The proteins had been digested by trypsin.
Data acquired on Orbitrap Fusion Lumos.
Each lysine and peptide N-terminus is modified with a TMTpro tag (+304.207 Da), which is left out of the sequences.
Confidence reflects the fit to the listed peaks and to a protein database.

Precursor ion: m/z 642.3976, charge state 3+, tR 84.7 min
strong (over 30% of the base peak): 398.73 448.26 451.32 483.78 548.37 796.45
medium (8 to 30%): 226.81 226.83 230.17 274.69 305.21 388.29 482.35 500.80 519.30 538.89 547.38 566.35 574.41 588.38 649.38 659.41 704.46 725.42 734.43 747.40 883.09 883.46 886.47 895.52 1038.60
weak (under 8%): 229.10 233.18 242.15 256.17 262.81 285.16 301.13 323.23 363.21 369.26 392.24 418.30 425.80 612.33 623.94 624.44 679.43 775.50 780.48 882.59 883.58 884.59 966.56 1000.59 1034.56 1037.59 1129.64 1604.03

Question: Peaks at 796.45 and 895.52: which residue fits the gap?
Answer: The residue matching the gap of 99.07 is valine (V), residue mass 99.07.

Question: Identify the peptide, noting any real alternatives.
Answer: SYGLAVAALAGVPK
Confidence in the match: high

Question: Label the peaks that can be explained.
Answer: internal GLA = 242.15 | internal AAL = 256.17 | y2²⁺ = 274.69 | cleaved tag = 305.21 | b1 = 392.24 | y1 = 451.32 | y2 = 548.37 | b3 = 612.33 | y4 = 704.46 | b4 = 725.42 | y5 = 775.50 | b5 = 796.45 | b6 = 895.52 | b7 = 966.56 | b8 = 1037.59 | b8 M+1 = 1038.60

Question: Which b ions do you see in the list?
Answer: b1, b3, b4, b5, b6, b7 and b8.

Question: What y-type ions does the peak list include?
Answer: y1, y2, y4 and y5.

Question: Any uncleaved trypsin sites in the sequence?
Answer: None were missed.

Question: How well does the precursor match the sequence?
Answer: m/z (calc) = 642.3954; error = +3.5 ppm.